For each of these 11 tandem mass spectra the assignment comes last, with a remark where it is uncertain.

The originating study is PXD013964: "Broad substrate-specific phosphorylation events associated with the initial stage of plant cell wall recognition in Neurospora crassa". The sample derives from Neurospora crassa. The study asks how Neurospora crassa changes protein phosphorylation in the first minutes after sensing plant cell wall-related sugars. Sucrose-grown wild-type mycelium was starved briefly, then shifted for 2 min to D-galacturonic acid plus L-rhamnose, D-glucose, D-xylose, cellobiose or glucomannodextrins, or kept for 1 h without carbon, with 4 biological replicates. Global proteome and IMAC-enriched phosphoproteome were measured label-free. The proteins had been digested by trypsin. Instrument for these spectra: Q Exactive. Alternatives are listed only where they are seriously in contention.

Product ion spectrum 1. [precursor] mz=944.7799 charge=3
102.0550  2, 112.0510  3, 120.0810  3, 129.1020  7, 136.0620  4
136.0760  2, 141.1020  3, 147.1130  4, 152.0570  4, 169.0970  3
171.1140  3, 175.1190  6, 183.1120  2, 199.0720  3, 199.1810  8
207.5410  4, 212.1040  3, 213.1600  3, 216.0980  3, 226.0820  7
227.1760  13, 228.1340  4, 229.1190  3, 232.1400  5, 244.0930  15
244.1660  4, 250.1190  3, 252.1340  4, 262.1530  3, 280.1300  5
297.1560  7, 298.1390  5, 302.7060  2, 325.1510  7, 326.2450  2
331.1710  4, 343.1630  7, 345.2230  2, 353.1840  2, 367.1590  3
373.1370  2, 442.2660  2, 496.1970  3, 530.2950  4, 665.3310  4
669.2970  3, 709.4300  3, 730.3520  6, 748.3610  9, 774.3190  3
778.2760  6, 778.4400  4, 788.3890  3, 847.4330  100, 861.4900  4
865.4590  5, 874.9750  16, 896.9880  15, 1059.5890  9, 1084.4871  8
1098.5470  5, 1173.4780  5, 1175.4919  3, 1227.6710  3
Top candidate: ENVQPGNNTANTPST[Phospho]PAPTGPTQAFIK
Probability: 50%
Not ruled out: ENVQPGNNTANT[Phospho]PSTPAPTGPTQAFIK, 25%; ENVQPGNNTANTPS[Phospho]TPAPTGPTQAFIK, 10%; other, 15%
Source protein: RRM domain-containing protein (NCU03435, Q1K5B7) | Precursor neutral mass: 2831.318 Da
Fragment ions, assuming the first: 102.06 a1, 120.08 Imm-F, 129.10 y1-H2O, 147.11 y1, 216.10 a2, 226.08 b2-H2O, 244.09 b2, 325.15 b3-H2O, 343.16 b3, 353.18 int(PTGP), 530.30 y10++, 748.36 y14++, 788.39 y15-NH3++, 861.49 y8, 1059.59 y10, 1227.67 y12

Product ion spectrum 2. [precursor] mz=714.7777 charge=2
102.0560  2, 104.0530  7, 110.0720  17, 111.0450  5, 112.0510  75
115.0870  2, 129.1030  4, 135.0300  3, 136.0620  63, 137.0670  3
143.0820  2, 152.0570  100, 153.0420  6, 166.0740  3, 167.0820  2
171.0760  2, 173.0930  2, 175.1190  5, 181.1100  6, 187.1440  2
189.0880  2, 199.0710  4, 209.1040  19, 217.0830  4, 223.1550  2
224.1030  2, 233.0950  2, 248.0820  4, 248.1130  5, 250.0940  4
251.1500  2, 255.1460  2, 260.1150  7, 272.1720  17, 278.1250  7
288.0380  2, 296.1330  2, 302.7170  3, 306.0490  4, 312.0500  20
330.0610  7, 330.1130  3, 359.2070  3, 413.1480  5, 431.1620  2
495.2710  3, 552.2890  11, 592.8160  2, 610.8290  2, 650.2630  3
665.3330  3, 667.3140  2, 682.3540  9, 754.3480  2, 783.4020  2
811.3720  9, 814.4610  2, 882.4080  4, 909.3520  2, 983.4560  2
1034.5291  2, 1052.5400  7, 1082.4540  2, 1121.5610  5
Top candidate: ESMTAGSDGPGS[Phospho]PR
Probability: 95%
Formula: C52H86N17O26PS | Source protein: Uncharacterized protein (NCU05219, V5IP34) | Precursor neutral mass: 1427.541 Da
Fragment ions: 102.06 a1, 104.05 Imm-M, 175.12 y1, 189.09 a2, 199.07 b2-H2O, 217.08 b2, 255.15 y2-NH3, 272.17 y2, 330.11 b3-H2O, 431.16 b4-H2O, 495.27 y5-H3PO4, 552.29 y6-H3PO4, 650.26 y6, 667.31 y7-H3PO4, 754.35 y8-H3PO4, 811.37 y9-H3PO4, 882.41 y10-H3PO4, 909.35 y9, 983.46 y11-H3PO4

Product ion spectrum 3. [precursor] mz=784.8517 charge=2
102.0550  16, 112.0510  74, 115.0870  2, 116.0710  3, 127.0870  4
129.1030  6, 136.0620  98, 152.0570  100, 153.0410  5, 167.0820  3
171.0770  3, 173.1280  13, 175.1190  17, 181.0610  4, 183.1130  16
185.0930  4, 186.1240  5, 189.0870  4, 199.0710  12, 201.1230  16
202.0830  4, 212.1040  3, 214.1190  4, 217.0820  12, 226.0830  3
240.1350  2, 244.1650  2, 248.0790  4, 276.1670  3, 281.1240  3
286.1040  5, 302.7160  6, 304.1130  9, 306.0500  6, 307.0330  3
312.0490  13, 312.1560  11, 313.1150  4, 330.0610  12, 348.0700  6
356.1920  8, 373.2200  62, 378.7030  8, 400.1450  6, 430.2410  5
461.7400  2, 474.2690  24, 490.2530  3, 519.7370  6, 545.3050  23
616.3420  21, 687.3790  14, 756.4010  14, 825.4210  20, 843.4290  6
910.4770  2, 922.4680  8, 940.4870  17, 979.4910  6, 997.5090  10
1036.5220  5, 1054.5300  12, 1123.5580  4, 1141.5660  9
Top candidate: LSESGGPSS[Phospho]AAATPTR
Probability: 90%
Not ruled out: LSESGGPS[Phospho]SAAATPTR, 5%
Formula: C60H102N19O28P | Source protein: High mobility group protein (NCU02819, V5IQP5) | Precursor neutral mass: 1567.689 Da
Fragment ions, assuming the first: 102.06 Imm-E, 173.13 a2, 175.12 y1, 183.11 b2-H2O, 201.12 b2, 202.08 int(SGG), 212.10 int(GGP), 214.12 int(AAA), 276.17 y2, 286.10 int(SES-H2O), 304.11 int(SES), 312.16 b3-H2O, 356.19 y3-NH3, 373.22 y3, 378.70 y8-H3PO4++, 474.27 y4, 519.74 y10++, 545.31 y5, 616.34 y6, 687.38 y7, 756.40 y8-H3PO4, 843.43 y9-H3PO4, 940.49 y10-H3PO4, 997.51 y11-H3PO4, 1054.53 y12-H3PO4, 1141.57 y13-H3PO4

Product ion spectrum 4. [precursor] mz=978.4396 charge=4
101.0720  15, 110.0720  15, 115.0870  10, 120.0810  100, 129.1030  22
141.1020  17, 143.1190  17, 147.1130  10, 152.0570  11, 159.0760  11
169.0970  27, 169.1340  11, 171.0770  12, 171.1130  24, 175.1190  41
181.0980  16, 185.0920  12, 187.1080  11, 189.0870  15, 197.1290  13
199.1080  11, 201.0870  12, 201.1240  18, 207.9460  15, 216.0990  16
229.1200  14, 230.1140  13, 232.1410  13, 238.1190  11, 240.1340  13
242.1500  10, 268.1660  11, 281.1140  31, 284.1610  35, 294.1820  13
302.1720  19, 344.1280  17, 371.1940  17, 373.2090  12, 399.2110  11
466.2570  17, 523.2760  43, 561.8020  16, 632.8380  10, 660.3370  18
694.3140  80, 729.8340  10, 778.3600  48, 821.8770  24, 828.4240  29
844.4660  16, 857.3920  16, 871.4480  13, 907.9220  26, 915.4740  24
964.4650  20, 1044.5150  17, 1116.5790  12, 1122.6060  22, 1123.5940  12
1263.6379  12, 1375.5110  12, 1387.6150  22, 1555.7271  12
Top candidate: TSLASGTSQADIDNSGS[Phospho]PTLLTASPAPMDESPAHGPHGR
Probability: 40%
Not ruled out: TSLASGTS[Phospho]QADIDNSGSPTLLTASPAPMDESPAHGPHGR, 20%; TSLASGT[Phospho]SQADIDNSGSPTLLTASPAPMDESPAHGPHGR, 10%; TSLASGTSQADIDNS[Phospho]GSPTLLTASPAPMDESPAHGPHGR, 10%; other, 20%
Precursor neutral mass: 3909.729 Da
Fragment ions, assuming the first: 101.07 Imm-Q, 110.07 Imm-H, 141.10 int(PA-CO), 159.08 int(AS), 169.10 int(PA), 171.08 b2-H2O, 171.11 int(PT-CO), 175.12 y1, 181.10 int(PT-H2O), 185.09 int(SP), 189.09 b2, 199.11 int(PT), 201.12 int(SL), 216.10 int(SQ), 229.12 int(DI), 232.14 y2, 284.16 b3-H2O, 302.17 b3, 344.13 int(PMD), 373.21 b4, 466.26 y4, 523.28 y5, 660.34 y6, 694.31 y13++, 729.83 y14++, 778.36 y15++, 821.88 y16++, 828.42 y8, 857.39 y17++, 907.92 y18++, 964.47 y19++, 1044.52 y10, 1387.62 y13, 1555.73 y15

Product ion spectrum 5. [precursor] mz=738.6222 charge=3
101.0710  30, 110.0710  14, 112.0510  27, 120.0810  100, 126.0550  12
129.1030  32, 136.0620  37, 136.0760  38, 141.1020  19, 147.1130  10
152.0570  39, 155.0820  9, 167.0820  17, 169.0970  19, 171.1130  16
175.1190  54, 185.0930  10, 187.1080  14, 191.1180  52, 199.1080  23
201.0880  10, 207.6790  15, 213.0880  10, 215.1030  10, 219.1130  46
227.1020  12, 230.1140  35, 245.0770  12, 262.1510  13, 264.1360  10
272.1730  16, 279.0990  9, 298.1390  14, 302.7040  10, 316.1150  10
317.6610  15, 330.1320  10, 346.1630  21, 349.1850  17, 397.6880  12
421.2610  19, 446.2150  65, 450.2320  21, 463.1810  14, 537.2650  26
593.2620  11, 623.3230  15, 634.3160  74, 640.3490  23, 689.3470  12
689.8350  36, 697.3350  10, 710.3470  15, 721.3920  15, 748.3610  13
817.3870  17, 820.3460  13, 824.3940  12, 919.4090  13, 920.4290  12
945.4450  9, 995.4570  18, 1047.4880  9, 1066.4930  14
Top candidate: FAEDVDDYDTQS[Phospho]NPSTSSR
Probability: 95%
Formula: C87H129N24O42P | Source protein: EF hand domain-containing protein (NCU02115, Q7SCY9) | Precursor neutral mass: 2212.845 Da
Fragment ions: 101.07 Imm-Q, 120.08 Imm-F, 136.08 Imm-Y, 175.12 y1, 191.12 a2, 219.11 b2, 262.15 y2, 316.12 int(AED), 317.66 y6++, 330.13 int(DVD), 349.19 y3, 450.23 y4, 463.18 b4, 537.27 y5, 634.32 y6, 748.36 y7, 817.39 y8-H3PO4, 945.45 y9-H3PO4

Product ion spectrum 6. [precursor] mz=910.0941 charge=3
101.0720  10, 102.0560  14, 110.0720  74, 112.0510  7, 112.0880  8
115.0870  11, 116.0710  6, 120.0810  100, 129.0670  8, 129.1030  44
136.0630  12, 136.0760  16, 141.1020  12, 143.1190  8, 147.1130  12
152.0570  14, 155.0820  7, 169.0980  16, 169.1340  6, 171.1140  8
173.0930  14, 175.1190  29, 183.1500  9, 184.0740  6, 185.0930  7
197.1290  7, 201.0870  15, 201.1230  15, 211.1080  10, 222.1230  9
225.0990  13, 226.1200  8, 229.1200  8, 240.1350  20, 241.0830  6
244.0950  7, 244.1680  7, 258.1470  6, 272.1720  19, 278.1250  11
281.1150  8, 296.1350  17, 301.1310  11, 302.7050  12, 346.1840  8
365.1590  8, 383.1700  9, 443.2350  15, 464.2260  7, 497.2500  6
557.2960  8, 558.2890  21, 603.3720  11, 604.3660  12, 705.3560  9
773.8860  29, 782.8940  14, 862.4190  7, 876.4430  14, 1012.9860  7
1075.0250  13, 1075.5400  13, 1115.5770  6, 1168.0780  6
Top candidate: SAHSVSSLLSDHPQS[Phospho]PRPGQFSGGGR
Probability: 85%
Not ruled out: other, 15%
Formula: C111H175N38O41P | Source protein: Uncharacterized protein (NCU01818, Q7RWC3) | Precursor neutral mass: 2727.260 Da
Fragment ions: 101.07 Imm-Q, 110.07 Imm-H, 112.09 Imm-R-NH3, 120.08 Imm-F, 175.12 y1, 278.13 b3-H2O, 296.14 b3, 346.18 y4, 365.16 b4-H2O, 383.17 b4, 464.23 b5-H2O, 558.29 y11++, 705.36 y14-H3PO4++, 773.89 y15-H3PO4++, 862.42 y9, 1075.03 y21-H3PO4++, 1115.58 y11, 1168.08 y23-H3PO4++

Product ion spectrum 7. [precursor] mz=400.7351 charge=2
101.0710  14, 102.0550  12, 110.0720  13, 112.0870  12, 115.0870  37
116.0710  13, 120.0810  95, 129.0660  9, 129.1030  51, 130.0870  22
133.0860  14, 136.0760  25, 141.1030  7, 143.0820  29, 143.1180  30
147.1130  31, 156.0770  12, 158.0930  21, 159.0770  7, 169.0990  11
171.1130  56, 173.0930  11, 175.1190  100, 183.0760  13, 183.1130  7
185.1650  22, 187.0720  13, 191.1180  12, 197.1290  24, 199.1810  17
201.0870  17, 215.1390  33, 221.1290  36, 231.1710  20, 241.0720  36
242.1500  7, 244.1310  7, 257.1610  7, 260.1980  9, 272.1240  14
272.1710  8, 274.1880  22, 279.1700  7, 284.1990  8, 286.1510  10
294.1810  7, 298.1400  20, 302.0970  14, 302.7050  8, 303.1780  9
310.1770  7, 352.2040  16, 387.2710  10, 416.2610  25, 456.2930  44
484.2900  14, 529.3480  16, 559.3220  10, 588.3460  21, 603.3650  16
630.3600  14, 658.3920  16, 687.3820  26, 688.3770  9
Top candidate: LGAGVEVR
Probability: 85%
Not ruled out: AAEILQR, 5%
Formula: C34H61N11O11 | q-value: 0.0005 | Source protein: Small ribosomal subunit protein uS2m (mrp4, V5ILE0) | Precursor neutral mass: 799.456 Da
Fragment ions, assuming the first: 102.06 Imm-E, 112.09 Imm-R-NH3, 143.12 a2, 158.09 y1-NH3, 171.11 b2, 175.12 y1, 242.15 b3, 257.16 y2-NH3, 274.19 y2, 484.29 y4-H2O, 559.32 y5, 630.36 y6, 687.38 y7

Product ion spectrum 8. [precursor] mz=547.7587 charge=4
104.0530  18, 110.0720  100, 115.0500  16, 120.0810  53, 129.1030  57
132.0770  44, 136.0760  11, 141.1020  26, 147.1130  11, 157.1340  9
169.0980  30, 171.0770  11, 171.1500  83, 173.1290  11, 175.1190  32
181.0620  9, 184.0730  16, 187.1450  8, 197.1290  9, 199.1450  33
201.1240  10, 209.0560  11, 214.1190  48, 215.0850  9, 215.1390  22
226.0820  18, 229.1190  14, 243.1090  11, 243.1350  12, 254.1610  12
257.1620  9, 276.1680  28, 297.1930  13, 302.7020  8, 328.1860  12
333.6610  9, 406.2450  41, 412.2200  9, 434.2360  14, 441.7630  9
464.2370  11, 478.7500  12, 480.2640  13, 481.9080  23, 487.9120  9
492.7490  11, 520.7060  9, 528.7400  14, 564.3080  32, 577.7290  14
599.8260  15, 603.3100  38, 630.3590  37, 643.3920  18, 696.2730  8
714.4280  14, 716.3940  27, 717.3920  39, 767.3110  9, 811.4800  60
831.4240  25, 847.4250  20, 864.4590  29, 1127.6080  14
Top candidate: NQPPRPGS[Phospho]AMAHFSPVGTTR
Probability: 90%
Formula: C90H143N30O30PS | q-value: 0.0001 | Source protein: Protein stu-1 (stu-1, Q7S9L2) | Precursor neutral mass: 2187.006 Da
Fragment ions: 104.05 Imm-M, 110.07 Imm-H, 120.08 Imm-F, 175.12 y1, 226.08 b2-NH3, 243.11 b2, 276.17 y2, 434.24 y4, 492.75 y9-NH3++, 630.36 y6, 717.39 y7, 847.43 y8-NH3, 864.46 y8

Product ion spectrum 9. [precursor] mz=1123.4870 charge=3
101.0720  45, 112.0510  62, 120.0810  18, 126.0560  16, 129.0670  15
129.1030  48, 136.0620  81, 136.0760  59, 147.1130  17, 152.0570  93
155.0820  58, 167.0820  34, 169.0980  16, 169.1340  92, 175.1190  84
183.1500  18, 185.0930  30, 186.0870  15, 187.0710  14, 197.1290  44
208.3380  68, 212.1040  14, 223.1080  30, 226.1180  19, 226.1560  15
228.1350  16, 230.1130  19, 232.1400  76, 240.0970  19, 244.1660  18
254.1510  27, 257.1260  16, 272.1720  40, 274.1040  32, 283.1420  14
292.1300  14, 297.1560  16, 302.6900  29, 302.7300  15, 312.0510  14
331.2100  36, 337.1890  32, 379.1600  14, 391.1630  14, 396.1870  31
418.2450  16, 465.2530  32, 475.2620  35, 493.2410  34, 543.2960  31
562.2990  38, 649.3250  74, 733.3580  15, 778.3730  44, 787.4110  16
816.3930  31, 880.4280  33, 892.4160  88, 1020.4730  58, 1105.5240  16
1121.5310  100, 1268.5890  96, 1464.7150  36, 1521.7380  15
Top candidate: ADSYQGS[Phospho]PTQS[Phospho]PIVQQGPVFTQNESSGSVGR
Probability: 75%
Not ruled out: ADSYQGS[Phospho]PT[Phospho]QSPIVQQGPVFTQNESSGSVGR, 10%; ADSYQGSPT[Phospho]QS[Phospho]PIVQQGPVFTQNESSGSVGR, 5%
Source protein: Cell polarity protein (NCU00622, Q7SI30) | Precursor neutral mass: 3367.439 Da
Fragment ions, assuming the first: 101.07 Imm-Q, 120.08 Imm-F, 136.08 Imm-Y, 155.08 int(GP), 169.13 int(PV-CO), 175.12 y1, 186.09 int(QG), 187.07 b2, 197.13 int(PV), 212.10 int(TQ-H2O), 228.14 int(VQ), 230.11 int(TQ), 232.14 y2, 254.15 int(GPV), 257.13 int(QQ), 274.10 b3, 283.14 int(QGP), 292.13 int(YQ), 331.21 y3, 379.16 int(SYQ), 418.25 y4, 475.26 y5, 562.30 y6, 649.33 y7, 778.37 y8, 816.39 y16-H2O++, 880.43 y17-H2O++, 892.42 y9, 1020.47 y10, 1121.53 y11, 1268.59 y12, 1464.72 y14, 1521.74 y15

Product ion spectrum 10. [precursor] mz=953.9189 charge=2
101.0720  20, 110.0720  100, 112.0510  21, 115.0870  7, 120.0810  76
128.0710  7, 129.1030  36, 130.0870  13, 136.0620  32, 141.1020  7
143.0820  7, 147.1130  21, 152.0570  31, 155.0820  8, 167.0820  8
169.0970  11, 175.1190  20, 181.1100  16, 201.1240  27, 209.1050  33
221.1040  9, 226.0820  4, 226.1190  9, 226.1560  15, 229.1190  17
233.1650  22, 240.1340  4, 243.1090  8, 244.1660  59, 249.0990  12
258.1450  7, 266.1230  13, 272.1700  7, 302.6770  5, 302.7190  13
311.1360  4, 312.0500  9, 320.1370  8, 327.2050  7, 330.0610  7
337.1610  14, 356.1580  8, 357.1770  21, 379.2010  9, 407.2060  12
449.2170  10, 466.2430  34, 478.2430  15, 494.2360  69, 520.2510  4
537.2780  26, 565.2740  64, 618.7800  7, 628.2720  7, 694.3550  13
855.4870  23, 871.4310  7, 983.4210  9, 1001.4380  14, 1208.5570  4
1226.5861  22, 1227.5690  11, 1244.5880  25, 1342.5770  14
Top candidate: DIQHAPGSNPSSGFST[Phospho]PK
Probability: 55%
Not ruled out: DIQHAPGSNPSSGFS[Phospho]TPK, 10%; DIQHAPGS[Phospho]NPSSGFSTPK, 10%; DIQHAPGSNPS[Phospho]SGFSTPK, 10%; other, 15%
Source protein: Aha1 domain-containing protein (NCU04087, Q7RWM2) | Precursor neutral mass: 1905.823 Da
Fragment ions, assuming the first: 101.07 Imm-Q, 110.07 Imm-H, 120.08 Imm-F, 129.10 y1-H2O, 130.09 y1-NH3, 141.10 int(AP-CO), 147.11 y1, 155.08 int(PG), 169.10 int(AP), 181.11 int(HA-CO), 201.12 a2, 209.11 int(HA), 226.12 int(APG), 226.16 y2-H2O, 229.12 b2, 244.17 y2, 266.12 int(QH), 327.21 y3-H3PO4, 337.16 int(QHA), 356.16 int(PGSN), 357.18 b3, 466.24 a4, 494.24 b4, 537.28 a5, 565.27 b5, 1244.59 y13-H3PO4, 1342.58 y13

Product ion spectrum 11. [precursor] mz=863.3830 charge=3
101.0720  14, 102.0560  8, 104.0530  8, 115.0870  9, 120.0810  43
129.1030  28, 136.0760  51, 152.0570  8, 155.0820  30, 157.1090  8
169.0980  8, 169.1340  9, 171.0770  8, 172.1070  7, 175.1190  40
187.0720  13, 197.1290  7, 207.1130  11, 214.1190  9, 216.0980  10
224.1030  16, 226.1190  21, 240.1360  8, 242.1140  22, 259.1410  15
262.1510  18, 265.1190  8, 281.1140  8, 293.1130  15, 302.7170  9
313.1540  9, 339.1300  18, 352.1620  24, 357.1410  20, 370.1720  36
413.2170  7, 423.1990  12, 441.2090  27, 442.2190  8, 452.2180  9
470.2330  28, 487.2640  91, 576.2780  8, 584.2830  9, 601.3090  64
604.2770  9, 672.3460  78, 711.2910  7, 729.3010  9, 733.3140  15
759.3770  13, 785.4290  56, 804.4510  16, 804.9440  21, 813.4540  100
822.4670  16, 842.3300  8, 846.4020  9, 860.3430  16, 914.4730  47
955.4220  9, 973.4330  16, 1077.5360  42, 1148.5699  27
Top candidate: ADS[Phospho]TLSDGMLPGSQAYELANPQSR
Probability: 45%
Not ruled out: ADST[Phospho]LSDGMLPGSQAYELANPQSR, 25%; ADSTLS[Phospho]DGMLPGSQAYELANPQSR, 25%
Source protein: WD repeat protein (NCU06039, Q7S4E6) | Precursor neutral mass: 2587.127 Da
Fragment ions, assuming the first: 101.07 Imm-Q, 102.06 Imm-E, 104.05 Imm-M, 136.08 Imm-Y, 155.08 int(PG), 157.11 y1-H2O, 175.12 y1, 187.07 b2, 216.10 int(SQ), 224.10 int(PGS-H2O), 226.12 int(PQ), 242.11 int(PGS), 262.15 y2, 265.12 int(YE-CO), 293.11 int(YE), 313.15 int(PQS), 357.14 b4-H3PO4, 370.17 int(PGSQ), 441.21 int(PGSQA), 470.23 b5-H3PO4, 487.26 y4, 584.28 y5-NH3, 601.31 y5, 604.28 int(PGSQAY), 672.35 y6, 729.30 b8-H3PO4, 759.38 y14++, 785.43 y7, 860.34 b9-H3PO4, 914.47 y8, 973.43 b10-H3PO4, 1077.54 y9, 1148.57 y10